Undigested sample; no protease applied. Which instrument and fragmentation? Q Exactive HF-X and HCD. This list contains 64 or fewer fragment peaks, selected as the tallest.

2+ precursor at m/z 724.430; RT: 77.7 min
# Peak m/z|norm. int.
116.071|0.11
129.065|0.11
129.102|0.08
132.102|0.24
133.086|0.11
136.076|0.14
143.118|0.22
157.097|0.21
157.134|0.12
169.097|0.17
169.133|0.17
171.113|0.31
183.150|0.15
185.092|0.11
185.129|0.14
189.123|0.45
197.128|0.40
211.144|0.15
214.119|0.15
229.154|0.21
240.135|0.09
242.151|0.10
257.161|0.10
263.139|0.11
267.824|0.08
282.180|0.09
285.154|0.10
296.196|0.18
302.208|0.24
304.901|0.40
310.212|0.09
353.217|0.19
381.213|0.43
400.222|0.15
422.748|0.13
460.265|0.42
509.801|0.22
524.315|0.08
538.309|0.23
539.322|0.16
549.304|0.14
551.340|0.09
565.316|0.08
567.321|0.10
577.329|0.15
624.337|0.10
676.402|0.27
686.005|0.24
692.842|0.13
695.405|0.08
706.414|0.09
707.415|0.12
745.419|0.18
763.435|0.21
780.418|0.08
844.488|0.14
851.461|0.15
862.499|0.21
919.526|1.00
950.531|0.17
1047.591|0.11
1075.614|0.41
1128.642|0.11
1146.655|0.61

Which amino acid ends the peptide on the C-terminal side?
L/I, leucine or isoleucine.

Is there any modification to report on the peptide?
No, nothing to report.

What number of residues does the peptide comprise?
A total of 16 residues.

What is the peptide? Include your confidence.
VPVPSPVSVGVGAIGL
Confidence: secure

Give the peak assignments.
{"132.102": "y1", "189.123": "y2", "302.208": "y3", "197.128": "b2", "296.196": "b3", "577.329": "b6", "676.402": "b7", "763.435": "b8", "862.499": "b9", "919.526": "b10", "1075.614": "b12", "1146.655": "b13", "171.113": "y2-H2O", "745.419": "b8-H2O", "844.488": "b9-H2O", "1128.642": "b13-H2O", "169.133": "a2", "129.065": "int. GA", "129.102": "int. VG-CO", "157.097": "int. VG", "157.134": "int. AI-CO", "185.092": "int. PS", "185.129": "int. AI", "214.119": "int. GVG", "242.151": "int. GAI", "285.154": "int. GVGA", "381.213": "int. PVPS", "539.322": "int. PVSVGV"}

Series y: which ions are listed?
y1, y2 and y3.

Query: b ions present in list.
b2, b3, b6, b7, b8, b9, b10, b12 and b13.